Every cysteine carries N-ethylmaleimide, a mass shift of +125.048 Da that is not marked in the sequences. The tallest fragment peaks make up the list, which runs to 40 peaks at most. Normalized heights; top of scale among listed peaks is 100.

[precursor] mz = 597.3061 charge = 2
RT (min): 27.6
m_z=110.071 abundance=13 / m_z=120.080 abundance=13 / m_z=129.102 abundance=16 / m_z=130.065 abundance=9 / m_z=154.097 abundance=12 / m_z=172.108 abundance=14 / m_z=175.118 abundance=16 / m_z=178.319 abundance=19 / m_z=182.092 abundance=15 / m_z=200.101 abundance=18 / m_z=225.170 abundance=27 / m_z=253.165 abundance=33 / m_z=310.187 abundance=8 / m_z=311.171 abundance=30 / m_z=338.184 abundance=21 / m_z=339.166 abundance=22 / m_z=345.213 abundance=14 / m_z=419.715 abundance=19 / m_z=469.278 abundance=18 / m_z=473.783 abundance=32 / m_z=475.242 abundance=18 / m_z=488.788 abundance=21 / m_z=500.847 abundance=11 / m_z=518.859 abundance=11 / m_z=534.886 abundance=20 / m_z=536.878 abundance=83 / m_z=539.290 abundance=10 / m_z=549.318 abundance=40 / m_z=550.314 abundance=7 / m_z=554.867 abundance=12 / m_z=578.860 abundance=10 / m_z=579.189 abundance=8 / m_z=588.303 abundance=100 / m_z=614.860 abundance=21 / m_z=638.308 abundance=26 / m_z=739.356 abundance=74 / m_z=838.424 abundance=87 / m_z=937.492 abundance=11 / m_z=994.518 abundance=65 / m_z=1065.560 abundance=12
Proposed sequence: QAGVVTYHYR (prob. 99%)
PTMs: none
Share of listed intensity explained: 53%
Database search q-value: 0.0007
Measured neutral mass: 1192.598 Da
Residues the ladder does not order: none
Fragment ions: 110.07 imm. H, 172.11 a(2), 175.12 y(1), 182.09 b(2)-18, 200.10 b(2), 338.18 y(2), 339.17 b(4)-17, 419.72 y(6)^2, 475.24 y(3), 539.29 b(6)-17, 588.30 precursor-18^2, 638.31 y(4), 739.36 y(5), 838.42 y(6), 937.49 y(7), 994.52 y(8), 1065.56 y(9)

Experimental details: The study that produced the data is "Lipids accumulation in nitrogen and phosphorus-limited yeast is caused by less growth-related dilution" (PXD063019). Species listed for the study: Yarrowia lipolytica and Rhodotorula toruloides. Sample conditions: strain: IFO0880; material: cells; method: label-free data-dependent acquisition, Orbitrap Fusion Lumos. Proteolytic enzyme: trypsin. Fragmentation used: HCD.